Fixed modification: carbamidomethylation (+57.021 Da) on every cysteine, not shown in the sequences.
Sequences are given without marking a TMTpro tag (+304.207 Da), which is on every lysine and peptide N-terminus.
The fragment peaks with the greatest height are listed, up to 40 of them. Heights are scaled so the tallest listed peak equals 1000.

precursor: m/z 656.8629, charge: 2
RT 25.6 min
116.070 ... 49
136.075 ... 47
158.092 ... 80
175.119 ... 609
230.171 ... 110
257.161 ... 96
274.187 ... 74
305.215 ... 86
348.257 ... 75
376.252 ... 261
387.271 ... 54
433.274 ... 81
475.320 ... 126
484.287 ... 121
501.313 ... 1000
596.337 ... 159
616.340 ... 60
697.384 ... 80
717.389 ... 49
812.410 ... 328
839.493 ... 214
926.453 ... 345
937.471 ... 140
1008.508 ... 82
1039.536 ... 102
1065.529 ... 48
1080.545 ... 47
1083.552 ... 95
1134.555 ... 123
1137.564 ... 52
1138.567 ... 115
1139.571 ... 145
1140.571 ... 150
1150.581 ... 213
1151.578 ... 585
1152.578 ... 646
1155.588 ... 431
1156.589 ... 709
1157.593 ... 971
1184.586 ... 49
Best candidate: AGYTDNLVR, secure
Elemental formula: C51[13C]7H94N14[15N]2O18
Share of listed intensity explained: 44%
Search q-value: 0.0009
From protein: Small ribosomal subunit protein RACK1 (RACK1, P63244)
Species: Homo sapiens
Measured neutral mass: 1311.711 Da
Fragment matches: y1 = 175.12; y2 = 274.19; y3 = 387.27; y4 = 501.31; y5 = 616.34; y6 = 717.39; y8 = 937.47; b1 = 376.25; b2 = 433.27; b3 = 596.34; b4 = 697.38; b5 = 812.41; b6 = 926.45; b7 = 1039.54; y1-NH3 = 158.09; y2-NH3 = 257.16; y4-NH3 = 484.29; a1 = 348.26; imm(Y) = 136.08; cleaved tag = 305.22

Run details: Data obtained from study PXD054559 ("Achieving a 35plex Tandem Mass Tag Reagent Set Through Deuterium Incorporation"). This one is from Homo sapiens. Conditions of this sample: material: cells. The peptides come from proteins digested with trypsin. The peptide ions were fragmented by HCD.